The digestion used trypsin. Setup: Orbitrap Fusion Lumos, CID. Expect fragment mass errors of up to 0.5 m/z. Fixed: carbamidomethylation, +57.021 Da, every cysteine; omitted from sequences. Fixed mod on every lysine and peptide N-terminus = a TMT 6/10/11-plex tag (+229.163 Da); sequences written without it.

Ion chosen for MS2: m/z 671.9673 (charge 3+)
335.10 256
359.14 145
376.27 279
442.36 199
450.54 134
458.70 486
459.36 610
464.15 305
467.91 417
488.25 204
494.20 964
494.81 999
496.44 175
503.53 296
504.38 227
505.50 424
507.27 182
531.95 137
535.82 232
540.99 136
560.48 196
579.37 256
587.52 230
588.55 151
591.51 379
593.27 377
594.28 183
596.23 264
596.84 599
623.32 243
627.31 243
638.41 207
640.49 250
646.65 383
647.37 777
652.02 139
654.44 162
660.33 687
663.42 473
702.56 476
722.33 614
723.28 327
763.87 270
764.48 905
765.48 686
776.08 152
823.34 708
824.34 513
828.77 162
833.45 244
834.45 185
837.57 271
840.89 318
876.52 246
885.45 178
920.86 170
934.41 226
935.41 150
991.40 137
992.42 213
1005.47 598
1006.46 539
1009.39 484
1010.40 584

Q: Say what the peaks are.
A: 335.10: y_2 +CR | 464.15: y_3 +E | 593.27: y_4 +E | 722.33: y_5 +E | 823.34: y_6 +T | 1009.39: y_7 +W | 505.50: y_7²⁺ | 540.99: y_8²⁺ +A | 591.51: y_9²⁺ +T | 833.45: b_6 | 934.41: b_7 +T | 467.91: b_7²⁺ | 1005.47: b_8 +A | 503.53: b_8²⁺ | 596.23: b_9²⁺ +W | 776.08: b_12²⁺ +TEE | 992.42: y_7-NH3 | 627.31: b_4-H2O | 458.70: b_7-H2O²⁺ | 587.52: b_9-H2O²⁺ | 488.25: a_3 | 594.28: y_4+i | 723.28: y_5+i | 935.41: b_7+i

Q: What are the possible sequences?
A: ASQEGMTAWTEEECR (0.99)

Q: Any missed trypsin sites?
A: No.

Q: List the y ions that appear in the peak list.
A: y2, y3, y4, y5, y6, y7, y8 and y9.

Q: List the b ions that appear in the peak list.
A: b6, b7, b8, b9 and b12.

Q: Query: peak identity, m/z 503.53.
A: The ion b_8²⁺ accounts for m/z 503.53: the first 8 residues (ASQEGMTA), charge 2+.